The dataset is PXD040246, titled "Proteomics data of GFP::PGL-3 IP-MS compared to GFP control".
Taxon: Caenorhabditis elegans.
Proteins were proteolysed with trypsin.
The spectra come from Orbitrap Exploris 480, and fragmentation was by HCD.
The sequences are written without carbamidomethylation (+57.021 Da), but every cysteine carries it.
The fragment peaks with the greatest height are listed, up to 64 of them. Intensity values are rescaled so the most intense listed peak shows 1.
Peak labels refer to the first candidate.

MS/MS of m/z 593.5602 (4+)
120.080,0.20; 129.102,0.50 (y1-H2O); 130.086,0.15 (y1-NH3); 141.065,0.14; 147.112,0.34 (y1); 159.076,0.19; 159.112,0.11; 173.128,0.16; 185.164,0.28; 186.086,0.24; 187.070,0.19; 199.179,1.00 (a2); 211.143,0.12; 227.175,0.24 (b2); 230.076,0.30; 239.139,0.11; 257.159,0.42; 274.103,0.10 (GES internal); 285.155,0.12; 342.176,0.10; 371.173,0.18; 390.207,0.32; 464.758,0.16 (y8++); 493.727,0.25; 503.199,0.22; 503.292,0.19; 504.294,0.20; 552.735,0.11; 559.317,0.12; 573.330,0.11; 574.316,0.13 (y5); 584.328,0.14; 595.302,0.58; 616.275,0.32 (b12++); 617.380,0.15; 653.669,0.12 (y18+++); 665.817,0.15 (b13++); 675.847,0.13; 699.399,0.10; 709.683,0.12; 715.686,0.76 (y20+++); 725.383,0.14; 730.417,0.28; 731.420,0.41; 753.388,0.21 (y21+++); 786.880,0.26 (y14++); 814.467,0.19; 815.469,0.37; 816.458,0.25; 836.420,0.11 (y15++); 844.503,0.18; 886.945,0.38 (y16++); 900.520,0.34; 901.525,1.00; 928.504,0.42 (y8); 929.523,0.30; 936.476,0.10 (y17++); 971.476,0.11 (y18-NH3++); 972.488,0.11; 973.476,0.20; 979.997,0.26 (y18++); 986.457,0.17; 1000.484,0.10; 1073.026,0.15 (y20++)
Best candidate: IIGESVTVAAHDVIPEKLNAEK plus a calcium ion in place of two protons (+37.947 Da), site not determined
Estimated probability: 0.90